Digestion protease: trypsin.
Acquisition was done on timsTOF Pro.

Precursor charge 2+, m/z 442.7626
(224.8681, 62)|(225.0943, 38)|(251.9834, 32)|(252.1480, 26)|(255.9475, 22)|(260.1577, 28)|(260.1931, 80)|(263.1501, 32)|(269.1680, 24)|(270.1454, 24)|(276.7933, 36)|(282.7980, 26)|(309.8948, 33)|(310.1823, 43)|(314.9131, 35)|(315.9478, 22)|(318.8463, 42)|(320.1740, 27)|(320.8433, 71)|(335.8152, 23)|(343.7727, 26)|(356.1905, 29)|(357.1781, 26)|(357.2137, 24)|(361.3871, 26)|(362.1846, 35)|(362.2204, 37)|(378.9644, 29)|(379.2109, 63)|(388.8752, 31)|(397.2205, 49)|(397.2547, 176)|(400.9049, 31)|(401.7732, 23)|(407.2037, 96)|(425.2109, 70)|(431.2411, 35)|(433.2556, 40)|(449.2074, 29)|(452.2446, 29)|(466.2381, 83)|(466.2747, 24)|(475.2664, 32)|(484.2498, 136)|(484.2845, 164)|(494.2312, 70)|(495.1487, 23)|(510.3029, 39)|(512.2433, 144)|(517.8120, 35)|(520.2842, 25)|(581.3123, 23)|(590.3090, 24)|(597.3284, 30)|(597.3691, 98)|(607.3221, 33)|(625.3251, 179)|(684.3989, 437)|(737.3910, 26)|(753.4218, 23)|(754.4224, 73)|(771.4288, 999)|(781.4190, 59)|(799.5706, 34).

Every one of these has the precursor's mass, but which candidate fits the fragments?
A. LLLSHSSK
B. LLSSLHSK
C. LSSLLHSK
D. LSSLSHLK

Chosen: D (LSSLSHLK). Count of matched b and y ions: 1 for A, 2 for B, 4 for C and 7 for D.

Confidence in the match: very high, 99%
Peak identities: y7 (771.4288), y6 (684.3989), b6 (625.3251), y3 (397.2547), y4 (484.2845), y5 (597.3691), y2 (260.1931), int SLSH (425.2109), int SH (225.0943), b6-H2O (607.3221), a6 (597.3284), a3 (260.1577), y4-H2O (466.2747), b3-H2O (270.1454), y7-H2O (753.4218)